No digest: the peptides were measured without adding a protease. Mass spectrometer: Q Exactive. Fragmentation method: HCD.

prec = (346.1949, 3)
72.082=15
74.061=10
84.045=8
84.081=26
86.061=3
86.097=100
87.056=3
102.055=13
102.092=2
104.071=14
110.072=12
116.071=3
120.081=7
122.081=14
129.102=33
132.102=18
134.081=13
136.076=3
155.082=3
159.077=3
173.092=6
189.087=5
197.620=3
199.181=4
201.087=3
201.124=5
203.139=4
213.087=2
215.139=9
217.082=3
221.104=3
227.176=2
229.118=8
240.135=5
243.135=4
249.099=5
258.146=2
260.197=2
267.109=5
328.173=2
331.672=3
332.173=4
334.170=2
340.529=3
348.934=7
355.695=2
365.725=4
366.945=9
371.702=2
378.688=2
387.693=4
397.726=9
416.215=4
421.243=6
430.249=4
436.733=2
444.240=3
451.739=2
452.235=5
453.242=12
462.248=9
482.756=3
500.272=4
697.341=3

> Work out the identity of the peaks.
132.102 (y1 +L); 203.139 (y2 +A); 397.726 (y7^2+); 462.248 (y8^2+ +E); 243.135 (b2 +LE); 453.242 (b8^2+); 365.725 (y7-64^2+); 430.249 (y8-64^2+); 444.240 (b8-18^2+); 215.139 (a2); 74.061 (imm T); 84.045 (imm E-18); 84.081 (imm K-17); 86.097 (imm L/I); 102.055 (imm E)

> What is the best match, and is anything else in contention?
LETSKM[+15.9949]KAL - 0.90

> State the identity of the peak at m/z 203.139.
The m/z 203.139 peak is y2, meaning the last 2 residues (AL), charge 1+.

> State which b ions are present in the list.
b2 and b8.